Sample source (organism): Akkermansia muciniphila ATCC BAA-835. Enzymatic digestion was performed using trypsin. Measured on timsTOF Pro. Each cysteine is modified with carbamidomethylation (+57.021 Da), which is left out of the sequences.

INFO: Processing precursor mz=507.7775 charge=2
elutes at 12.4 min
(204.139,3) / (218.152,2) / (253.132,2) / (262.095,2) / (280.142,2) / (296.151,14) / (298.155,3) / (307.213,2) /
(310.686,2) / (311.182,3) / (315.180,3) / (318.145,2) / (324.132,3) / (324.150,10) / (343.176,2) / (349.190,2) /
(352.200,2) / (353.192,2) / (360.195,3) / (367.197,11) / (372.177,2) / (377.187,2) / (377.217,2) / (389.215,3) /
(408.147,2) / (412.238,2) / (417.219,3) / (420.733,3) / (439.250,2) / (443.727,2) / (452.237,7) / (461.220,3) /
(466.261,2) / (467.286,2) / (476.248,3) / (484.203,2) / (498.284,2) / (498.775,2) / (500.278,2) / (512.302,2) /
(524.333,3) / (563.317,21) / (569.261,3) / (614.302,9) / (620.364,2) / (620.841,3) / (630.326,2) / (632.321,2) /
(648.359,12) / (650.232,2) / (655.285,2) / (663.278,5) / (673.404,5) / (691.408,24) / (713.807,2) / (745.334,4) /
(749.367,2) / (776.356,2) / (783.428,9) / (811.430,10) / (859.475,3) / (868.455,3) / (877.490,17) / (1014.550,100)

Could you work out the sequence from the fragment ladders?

Since the precursor at m/z 507.7775 has charge 2+, its neutral mass is 1013.540 Da.

The y ions, taken from the C-terminus, build up from water plus a proton (19.018):
y(n) 367.197: +348.179 = a gap (residues unknown)
y(n) 466.261: +99.064 = V
y(n) 563.317: +97.056 = P
y(n) 691.408: +128.091 = K
y(n) 877.490: +186.082 = W
Mass difference, last y ion to MH+: 137.06 = H

Reading from the N-terminal end, the b series starts at a proton (1.007):
b2 324.150: +323.143 = a gap, perhaps H + W
b3 452.237: +128.087 = K
b5 648.359: +196.122 = a gap, perhaps P + V
b6 811.430: +163.071 = Y
b7 868.455: +57.025 = G
What is left from the last b ion to MH+ less water: 128.08 = K

The match is the peptide HWKPVYGK. Its calculated mass is 1013.545 Da.

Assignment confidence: 99%
Labelled peaks: a2 (296.15); b2 (324.15); y3 (367.20); y7++ (439.25); b3 (452.24); y4 (466.26); precursor-H2O++ (498.78); y5 (563.32); a5 (620.36); b5 (648.36); y6 (691.41); a6 (783.43); b6 (811.43); b7 (868.46); y7 (877.49); precursor (1014.55)